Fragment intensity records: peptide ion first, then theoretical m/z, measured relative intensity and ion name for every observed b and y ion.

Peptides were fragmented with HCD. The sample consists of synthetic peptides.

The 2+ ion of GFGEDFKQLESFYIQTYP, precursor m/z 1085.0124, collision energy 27
116.071 52 y1
279.134 87 y2
380.182 17 y3
508.240 25 y4
653.257 20 b6
693.322 18 b12++
774.854 87 b13++
831.396 24 b14++
909.410 21 b8
945.949 100 b16++
1022.494 28 b9
1151.537 88 b10
1238.569 20 b11
1385.637 56 b12
1548.701 23 b13
1661.785 45 b14

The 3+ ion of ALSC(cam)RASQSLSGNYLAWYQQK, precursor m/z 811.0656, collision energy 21
147.113 17 y1
185.128 9 b2
275.171 11 y2
403.230 23 y3
481.230 12 b9++
537.772 12 b10++
550.282 9 y8++
566.293 51 y4
581.288 11 b11++
635.814 9 y10++
659.329 8 b6
666.820 22 b13++
679.330 10 y11++
748.352 81 b14++
752.373 68 y5
804.894 21 b15++
823.410 100 y6
840.412 24 b16++
874.420 10 b8
936.494 56 y7
1074.536 16 b10
1099.557 10 y8
1161.568 8 b11
1270.621 12 y10
1357.654 22 y11

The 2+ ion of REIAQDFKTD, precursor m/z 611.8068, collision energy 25
235.092 23 y2
286.151 2 b2
299.669 2 b5++
357.182 3 b6++
363.187 18 y3
399.235 7 b3
470.272 7 b4
494.764 14 b8++
510.256 42 y4
545.288 94 b9++
598.331 16 b5
625.283 5 y5
713.358 100 b6
753.341 1 y6
824.378 2 y7
860.426 98 b7
937.463 1 y8
988.521 43 b8

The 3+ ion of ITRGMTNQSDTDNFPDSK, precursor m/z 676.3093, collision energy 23
147.113 5 y1
215.139 3 b2
234.145 26 y2
349.172 9 y3
387.700 10 b7++
446.225 100 y4
451.729 59 b8++
462.209 11 y8++
495.245 26 b9++
519.722 4 y9++
552.759 35 b10++
559.302 10 b5
563.238 7 y10++
593.293 14 y5
603.283 19 b11++
627.268 10 y11++
660.350 12 b6
660.796 15 b12++
684.289 4 y12++
707.336 20 y6
717.818 16 b13++
774.393 31 b7
791.352 49 b14++
822.363 33 y7
897.392 4 b16++
902.451 19 b8
906.894 3 y16++
923.411 46 y8
957.418 4 y17++
989.483 4 b9
1038.438 57 y9
1104.510 4 b10
1125.469 53 y10

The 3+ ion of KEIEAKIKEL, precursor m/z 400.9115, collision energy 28
132.102 64 y1
250.639 1 b4++
251.665 5 y4++
258.145 14 b2
261.145 7 y2
315.713 19 y5++
350.205 2 b6++
351.231 100 y6++
371.229 41 b3
389.239 78 y3
406.747 22 b7++
415.753 12 y7++
470.795 14 b8++
472.295 32 y8++
500.271 18 b4
502.324 55 y4
535.316 15 b9++
536.816 38 y9++
571.309 13 b5
630.419 15 y5
699.404 13 b6
701.456 16 y6
812.488 17 b7
830.498 27 y7
943.582 1 y8

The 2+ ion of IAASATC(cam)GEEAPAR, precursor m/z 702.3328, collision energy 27
175.119 5 y1
185.128 61 b2
246.156 2 y2
256.166 27 b3
343.209 60 y3
414.246 40 y4
445.195 6 y8++
495.719 15 y9++
515.282 5 b6
531.238 7 y10++
543.289 21 y5
574.754 11 y11++
610.272 30 y12++
645.791 11 y13++
672.331 10 y6
675.313 4 b7
729.353 57 y7
732.334 1 b8
861.377 3 b9
889.383 69 y8
990.420 100 b10
990.431 100 y9
1061.457 49 b11
1061.468 49 y10
1148.500 49 y11
1158.510 1 b12
1219.537 35 y12
1290.574 9 y13

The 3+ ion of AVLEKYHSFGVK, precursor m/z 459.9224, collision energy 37
147.113 79 y1
171.113 64 b2
246.181 19 y2
303.203 29 y3
337.685 10 y6++
419.216 6 y7++
450.271 42 y4
483.264 46 y8++
537.303 82 y5
547.785 17 y9++
604.327 28 y10++
674.362 89 y6
837.425 100 y7
965.520 36 y8
1094.563 15 y9